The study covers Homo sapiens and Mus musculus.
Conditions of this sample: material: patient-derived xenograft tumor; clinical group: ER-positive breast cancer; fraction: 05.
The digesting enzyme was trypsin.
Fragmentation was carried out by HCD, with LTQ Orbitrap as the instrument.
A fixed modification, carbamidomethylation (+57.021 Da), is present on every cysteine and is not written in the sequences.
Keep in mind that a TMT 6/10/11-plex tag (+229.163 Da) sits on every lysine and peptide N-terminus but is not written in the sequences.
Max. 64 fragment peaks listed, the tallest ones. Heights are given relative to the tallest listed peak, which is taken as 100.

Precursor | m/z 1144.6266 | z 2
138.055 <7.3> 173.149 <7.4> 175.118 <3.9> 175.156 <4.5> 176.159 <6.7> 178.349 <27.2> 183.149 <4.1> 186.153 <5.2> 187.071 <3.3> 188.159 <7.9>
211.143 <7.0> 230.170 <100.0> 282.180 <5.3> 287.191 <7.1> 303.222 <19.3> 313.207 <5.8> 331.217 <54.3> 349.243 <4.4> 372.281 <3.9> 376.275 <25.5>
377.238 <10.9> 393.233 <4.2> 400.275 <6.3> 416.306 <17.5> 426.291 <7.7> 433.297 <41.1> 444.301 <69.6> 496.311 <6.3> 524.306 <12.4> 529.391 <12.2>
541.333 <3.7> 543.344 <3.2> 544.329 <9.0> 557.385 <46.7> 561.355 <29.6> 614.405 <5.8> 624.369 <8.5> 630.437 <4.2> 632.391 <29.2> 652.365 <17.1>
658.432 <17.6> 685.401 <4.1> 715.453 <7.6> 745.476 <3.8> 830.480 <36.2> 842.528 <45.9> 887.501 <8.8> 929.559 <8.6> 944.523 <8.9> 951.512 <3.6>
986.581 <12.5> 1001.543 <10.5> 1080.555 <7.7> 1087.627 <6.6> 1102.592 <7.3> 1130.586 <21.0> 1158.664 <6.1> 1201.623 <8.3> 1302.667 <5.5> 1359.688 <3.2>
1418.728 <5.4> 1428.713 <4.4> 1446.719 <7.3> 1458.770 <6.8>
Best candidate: TLLTGDGGGEATGSPLAQGK
Match confidence: 99%
Other possibilities: none close
Chemical formula: C92[13C]8H168N24[15N]2O34
Precursor error: -1.7 ppm
Explained intensity: 80%
Bonds covered: 19 of 19
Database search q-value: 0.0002
Protein match: Myosin phosphatase Rho-interacting protein (MPRIP, Q6WCQ1)
Residues: 878-897
Observed mass: 2287.239 Da
Fragment ions: 376.275 y1, 433.297 y2, 561.355 y3, 632.391 y4, 745.476 y5, 842.528 y6, 929.559 y7, 986.581 y8, 1087.627 y9, 1158.664 y10, 1458.770 y14, 331.217 b1, 444.301 b2, 557.385 b3, 658.432 b4, 715.453 b5, 830.480 b6, 887.501 b7, 944.523 b8, 1001.543 b9, 1130.586 b10, 1201.623 b11, 1302.667 b12, 1359.688 b13, 1446.719 b14, 543.344 y3-H2O, 544.329 y3-NH3, 426.291 b2-H2O, 1428.713 b14-H2O, 303.222 a1, 416.306 a2, 529.391 a3, 630.437 a4, 1102.592 a10, 1418.728 a14, 183.149 int PL-CO, 187.071 int GE, 211.143 int PL, 282.180 int PLA, 230.170 cleaved tag